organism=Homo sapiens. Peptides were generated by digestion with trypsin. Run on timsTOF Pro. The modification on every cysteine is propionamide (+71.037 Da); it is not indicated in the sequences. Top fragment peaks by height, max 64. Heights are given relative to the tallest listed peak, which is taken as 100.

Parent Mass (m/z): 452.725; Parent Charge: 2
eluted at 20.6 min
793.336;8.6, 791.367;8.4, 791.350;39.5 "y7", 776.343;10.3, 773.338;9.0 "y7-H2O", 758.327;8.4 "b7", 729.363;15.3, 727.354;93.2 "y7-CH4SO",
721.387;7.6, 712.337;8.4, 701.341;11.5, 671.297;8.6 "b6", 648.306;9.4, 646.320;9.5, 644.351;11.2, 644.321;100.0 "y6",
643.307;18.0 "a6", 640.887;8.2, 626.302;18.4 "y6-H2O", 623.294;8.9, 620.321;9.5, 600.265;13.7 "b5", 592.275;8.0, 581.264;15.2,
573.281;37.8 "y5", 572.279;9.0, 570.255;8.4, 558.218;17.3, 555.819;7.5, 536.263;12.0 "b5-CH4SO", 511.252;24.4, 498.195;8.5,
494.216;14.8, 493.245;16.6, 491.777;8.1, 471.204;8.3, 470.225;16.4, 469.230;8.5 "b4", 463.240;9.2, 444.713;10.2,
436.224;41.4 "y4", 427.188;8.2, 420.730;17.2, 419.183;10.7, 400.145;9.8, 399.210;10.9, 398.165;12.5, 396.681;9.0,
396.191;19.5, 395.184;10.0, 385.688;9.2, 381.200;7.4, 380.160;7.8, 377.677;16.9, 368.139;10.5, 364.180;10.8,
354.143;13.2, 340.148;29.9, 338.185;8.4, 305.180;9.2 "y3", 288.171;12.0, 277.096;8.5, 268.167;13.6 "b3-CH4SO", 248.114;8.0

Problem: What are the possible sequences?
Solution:
1) LM[Oxidation]AHMASK: very strong, 99%

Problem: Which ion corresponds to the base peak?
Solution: You are looking at y6 at m/z 644.321, which corresponds to the last 6 residues (AHMASK), charge 1+.